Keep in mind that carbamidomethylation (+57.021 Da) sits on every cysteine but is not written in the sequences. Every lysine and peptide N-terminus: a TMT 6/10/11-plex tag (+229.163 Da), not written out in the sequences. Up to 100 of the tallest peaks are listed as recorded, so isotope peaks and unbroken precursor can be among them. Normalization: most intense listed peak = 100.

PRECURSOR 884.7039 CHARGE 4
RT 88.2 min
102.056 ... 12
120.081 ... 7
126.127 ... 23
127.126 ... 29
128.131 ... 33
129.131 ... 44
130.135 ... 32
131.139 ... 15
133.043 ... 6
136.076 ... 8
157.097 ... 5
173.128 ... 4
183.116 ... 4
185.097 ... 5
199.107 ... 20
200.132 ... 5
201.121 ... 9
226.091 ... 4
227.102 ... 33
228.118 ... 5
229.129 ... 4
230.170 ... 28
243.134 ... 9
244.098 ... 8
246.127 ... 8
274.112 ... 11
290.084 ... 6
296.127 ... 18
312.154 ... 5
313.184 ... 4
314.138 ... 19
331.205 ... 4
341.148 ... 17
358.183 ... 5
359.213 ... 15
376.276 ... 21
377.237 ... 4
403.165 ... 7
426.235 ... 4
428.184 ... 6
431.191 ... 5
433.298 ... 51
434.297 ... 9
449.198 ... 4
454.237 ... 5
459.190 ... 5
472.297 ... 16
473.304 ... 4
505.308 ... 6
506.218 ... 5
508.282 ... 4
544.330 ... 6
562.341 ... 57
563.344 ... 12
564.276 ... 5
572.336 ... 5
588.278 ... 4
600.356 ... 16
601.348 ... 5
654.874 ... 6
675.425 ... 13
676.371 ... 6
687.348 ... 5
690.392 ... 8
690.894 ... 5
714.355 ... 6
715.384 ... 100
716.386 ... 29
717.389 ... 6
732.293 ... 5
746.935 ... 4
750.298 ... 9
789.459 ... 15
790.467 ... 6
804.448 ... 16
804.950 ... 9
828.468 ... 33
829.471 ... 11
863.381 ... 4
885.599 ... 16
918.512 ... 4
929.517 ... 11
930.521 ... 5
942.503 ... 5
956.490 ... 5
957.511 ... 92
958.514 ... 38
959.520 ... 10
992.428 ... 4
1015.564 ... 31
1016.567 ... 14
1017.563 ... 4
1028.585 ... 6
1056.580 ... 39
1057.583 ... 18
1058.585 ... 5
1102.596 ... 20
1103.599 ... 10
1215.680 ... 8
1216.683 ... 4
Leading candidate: ELQDIEVPESYSGELECIISPENIEGK (99%)
Mods: only the fixed ones | Formula: C148[13C]8H249N33[15N]2O55S | Theoretical neutral mass: 3534.7693 Da | Mass error: +4.9 ppm | Source protein: Titin (Ttn, A2ASS6) | Residues: 2278-2304 | Organism: Mus musculus | Neutral mass: 3534.786 Da
Fragment assignments:
b4: 715.384
b6: 957.511
y3: 562.341
y2: 433.298
reporter ion: 129.131
b7: 1056.580
b6 isotope: 958.514
b5: 828.468
int. PE: 227.102
reporter ion: 128.131
reporter ion: 130.135
y7: 1015.564
b4 isotope: 716.386
reporter ion: 127.126
tag ion: 230.170
reporter ion: 126.127
y1: 376.276
y8: 1102.596
int. PE-CO: 199.107
int. PES: 314.138
int. PES-H2O: 296.127
b7 isotope: 1057.583
int. PEN: 341.148
b3: 600.356
b2: 472.297
b1: 359.213
reporter ion: 131.139
y7 isotope: 1016.567
y4: 675.425
Imm-E: 102.056
y3 isotope: 563.344
b5 isotope: 829.471
a6: 929.517
y8 isotope: 1103.599
b6 2nd isotope: 959.520
int. IE: 243.134
y2 isotope: 434.297
Imm-Y: 136.076
y9: 1215.680
int. LEC: 403.165
Imm-C(cam): 133.043
y3-H2O: 544.330
b4 2nd isotope: 717.389
a7: 1028.585
b7 2nd isotope: 1058.585
a6 isotope: 930.521
y7++: 508.282
y6: 918.512
b2 isotope: 473.304
y9 isotope: 1216.683
y7 2nd isotope: 1017.563

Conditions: Organism(s): Mus musculus. The sample: material: skeletal muscle. Peptides were generated by digestion with trypsin. Instrument used: Q Exactive HF.